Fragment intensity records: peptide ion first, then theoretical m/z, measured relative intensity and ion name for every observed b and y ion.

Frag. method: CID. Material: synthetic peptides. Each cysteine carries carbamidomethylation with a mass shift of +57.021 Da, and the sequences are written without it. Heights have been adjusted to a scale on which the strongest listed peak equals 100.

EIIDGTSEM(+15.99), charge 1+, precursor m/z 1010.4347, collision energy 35
peak 655.2239 100 (y6)
peak 768.3080 86 (y7)
peak 845.3887 76 (b8)
peak 629.3141 33 (b6)
peak 540.1970 30 (y5)
peak 716.3461 18 (b7)
peak 382.1279 12 (y3)
peak 483.1755 9 (y4)
peak 881.3921 4 (y8)
peak 295.0958 3 (y2)
peak 471.2449 3 (b4)
peak 528.2664 3 (b5)

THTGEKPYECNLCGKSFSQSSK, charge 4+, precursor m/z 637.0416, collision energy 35
peak 770.3679 100 (y7)
peak 736.0016 35 (y19 3+)
peak 621.6102 20 (b16 3+)
peak 946.4193 17 (y16 2+)
peak 239.1139 8 (b2)
peak 751.8400 8 (y13 2+)
peak 816.3613 7 (y14 2+)
peak 614.8032 5 (y11 2+)
peak 771.3405 5 (b20 3+)
peak 898.4629 5 (y8)
peak 536.2675 4 (y5)
peak 558.2611 4 (y10 2+)
peak 592.5995 4 (b15 3+)
peak 673.9803 4 (y17 3+)
peak 815.3705 4 (y21 3+)
peak 683.3359 3 (y6)
peak 800.3512 3 (b21 3+)
peak 824.3481 3 (b14 2+)
peak 234.1448 2 (y2)
peak 340.1616 2 (b3)
peak 544.5766 2 (y14 3+)
peak 598.9310 2 (y15 3+)
peak 602.2586 2 (b10 2+)
peak 671.8246 2 (y12 2+)
peak 955.4843 2 (y9)
peak 321.1768 1 (y3)
peak 448.2188 1 (y12 3+)
peak 449.2354 1 (y4)
peak 478.2458 1 (y9 2+)
peak 522.2433 1 (b9 2+)
peak 526.2256 1 (b5)
peak 549.9012 1 (b14 3+)
peak 631.2820 1 (y16 3+)
peak 654.3206 1 (b6)
peak 670.6330 1 (b17 3+)
peak 715.8221 1 (b12 2+)
peak 716.9944 1 (y18 3+)
peak 742.3298 1 (b19 3+)
peak 795.8374 1 (b13 2+)
peak 888.3956 1 (b15 2+)
peak 1115.5150 1 (y10)

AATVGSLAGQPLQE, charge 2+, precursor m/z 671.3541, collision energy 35
peak 486.2558 100 (y4)
peak 856.4523 98 (b10)
peak 487.2511 22 (b6)
peak 742.3730 18 (y7)
peak 1066.5891 15 (b12)
peak 600.3351 13 (b7)
peak 855.4570 9 (y8)
peak 999.5106 8 (y10)
peak 614.3144 6 (y5)
peak 1194.6477 6 (b13)
peak 276.1190 5 (y2)
peak 728.3937 4 (b9)
peak 1098.5790 4 (y11)
peak 244.1292 2 (b3)
peak 343.1976 2 (b4)
peak 400.2191 2 (b5)
peak 942.4891 2 (y9)
peak 389.2031 1 (y3)
peak 953.5051 1 (b11)

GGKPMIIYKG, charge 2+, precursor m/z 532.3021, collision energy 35
peak 821.4590 100 (y7)
peak 860.4698 45 (b8)
peak 697.4066 36 (b7)
peak 584.3225 13 (b6)
peak 475.2806 12 (y8 2+)
peak 480.2816 10 (y4)
peak 367.1976 9 (y3)
peak 204.1343 5 (y2)
peak 243.1452 5 (b3)
peak 471.2384 4 (b5)
peak 593.3657 4 (y5)
peak 494.7860 3 (b9 2+)
peak 503.7914 3 (y9 2+)
peak 724.4062 3 (y6)
peak 411.2331 2 (y7 2+)
peak 292.6649 1 (b6 2+)
peak 340.1979 1 (b4)
peak 430.7386 1 (b8 2+)

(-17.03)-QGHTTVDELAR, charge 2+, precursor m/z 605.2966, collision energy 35
peak 803.4258 100 (y7)
peak 488.2827 77 (y4)
peak 702.3781 75 (y6)
peak 904.4734 58 (y8)
peak 407.1674 43 (b4)
peak 722.3104 35 (b7)
peak 306.1197 29 (b3)
peak 359.2401 25 (y3)
peak 508.2150 19 (b5)
peak 521.2698 19 (y9 2+)
peak 851.3530 14 (b8)
peak 964.4371 12 (b9)
peak 1035.4741 10 (b10)
peak 246.1561 9 (y2)
peak 361.6588 9 (b7 2+)
peak 175.1190 3 (y1)
peak 549.7805 2 (y10 2+)